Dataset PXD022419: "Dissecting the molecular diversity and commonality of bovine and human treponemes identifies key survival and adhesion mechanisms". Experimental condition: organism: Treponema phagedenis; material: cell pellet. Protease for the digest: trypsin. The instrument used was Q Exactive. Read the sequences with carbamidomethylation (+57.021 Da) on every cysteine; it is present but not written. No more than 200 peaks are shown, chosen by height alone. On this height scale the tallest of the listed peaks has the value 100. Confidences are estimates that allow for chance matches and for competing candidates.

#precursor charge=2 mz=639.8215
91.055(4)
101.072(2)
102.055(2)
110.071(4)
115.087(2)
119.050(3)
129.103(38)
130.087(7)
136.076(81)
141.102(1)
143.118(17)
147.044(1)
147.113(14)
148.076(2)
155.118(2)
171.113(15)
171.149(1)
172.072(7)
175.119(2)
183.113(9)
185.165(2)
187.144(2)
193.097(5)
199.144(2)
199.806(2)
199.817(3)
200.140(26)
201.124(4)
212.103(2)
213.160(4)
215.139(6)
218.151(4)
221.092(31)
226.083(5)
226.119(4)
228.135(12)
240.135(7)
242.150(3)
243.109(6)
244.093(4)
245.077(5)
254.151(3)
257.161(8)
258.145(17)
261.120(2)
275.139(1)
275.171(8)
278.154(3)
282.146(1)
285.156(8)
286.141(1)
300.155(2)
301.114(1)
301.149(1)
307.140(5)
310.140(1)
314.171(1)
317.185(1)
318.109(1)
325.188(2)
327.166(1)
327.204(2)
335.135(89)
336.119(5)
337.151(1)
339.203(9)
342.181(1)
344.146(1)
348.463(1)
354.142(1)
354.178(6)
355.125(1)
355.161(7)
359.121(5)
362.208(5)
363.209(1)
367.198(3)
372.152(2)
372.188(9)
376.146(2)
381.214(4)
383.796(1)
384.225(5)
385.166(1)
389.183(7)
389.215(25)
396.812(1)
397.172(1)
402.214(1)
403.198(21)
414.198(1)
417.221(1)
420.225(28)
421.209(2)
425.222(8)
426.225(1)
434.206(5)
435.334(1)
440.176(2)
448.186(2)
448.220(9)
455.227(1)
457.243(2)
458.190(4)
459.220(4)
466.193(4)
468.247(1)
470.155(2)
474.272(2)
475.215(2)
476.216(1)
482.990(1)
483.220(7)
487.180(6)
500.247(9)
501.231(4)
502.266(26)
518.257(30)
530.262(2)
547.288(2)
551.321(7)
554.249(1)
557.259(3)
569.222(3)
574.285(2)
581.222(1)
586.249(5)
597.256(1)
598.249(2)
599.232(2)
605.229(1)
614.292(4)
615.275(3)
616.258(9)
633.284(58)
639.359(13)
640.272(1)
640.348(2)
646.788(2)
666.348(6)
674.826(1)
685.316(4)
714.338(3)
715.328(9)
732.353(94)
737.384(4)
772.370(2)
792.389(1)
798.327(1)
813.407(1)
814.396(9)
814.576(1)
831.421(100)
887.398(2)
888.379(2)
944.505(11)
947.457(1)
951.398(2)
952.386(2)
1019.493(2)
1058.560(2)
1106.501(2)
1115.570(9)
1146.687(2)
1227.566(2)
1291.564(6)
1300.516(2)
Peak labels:
| m/z | ion |
|---|---|
| 831.42 | y7 |
| 732.35 | y6 |
| 335.14 | b3 |
| 136.08 | imm. Y |
| 633.28 | y5 |
| 129.10 | y1-H2O |
| 221.09 | b2 |
| 518.26 | y4 |
| 420.23 | a4 |
| 200.14 | int(NI-CO) |
| 389.22 | y3 |
| 258.15 | y2-NH3 |
| 147.11 | y1 |
| 228.14 | int(NI) |
| 944.51 | y8 |
| 1115.57 | y10 |
| 448.22 | b4 |
| 500.25 | y4-H2O |
| 372.19 | y3-NH3 |
| 814.40 | y7-NH3 |
| 616.26 | y5-NH3 |
| 715.33 | y6-NH3 |
| 257.16 | y2-H2O |
| 285.16 | int(GNI) |
| 275.17 | y2 |
| 130.09 | y1-NH3 |
| 172.07 | int(GN) |
| 243.11 | int(NQ) |
| 487.18 | int(DENQ) |
| 245.08 | int(DE) |
| 193.10 | a2 |
| 384.23 | int(GNIV) |
| 359.12 | int(DEN) |
| 307.14 | a3 |
| 226.08 | int(EN-H2O) |
| 244.09 | int(EN) |
| 501.23 | y4-NH3 |
| 458.19 | int(VDEN) |
| 213.16 | int(IV) |
| 615.28 | y5-H2O |
| 714.34 | y6-H2O |
| 327.20 | int(NIV) |
| 185.17 | int(IV-CO) |
| 199.14 | int(VV) |
| 102.06 | imm. E |
| 547.29 | b5 |
| 530.26 | b5-NH3 |
| 372.15 | int(ENQ) |
| 101.07 | imm. Q |
| 354.14 | int(ENQ-H2O) |
| 344.15 | int(VDE) |
| 813.41 | y7-H2O |
| 171.15 | int(VV-CO) |
| 318.11 | b3-NH3 |
| 314.17 | int(VVD) |
Putative peptide: YGNIVVDENQK (confidence 99%)
Mods: none
Formula: C55H87N15O20
Precursor error: +2.6 ppm
Source protein: NADPH-dependent glutamate synthase (sudA, A0A0B7GTF1)
Position in protein: 450-460
Residues the ladder does not order: none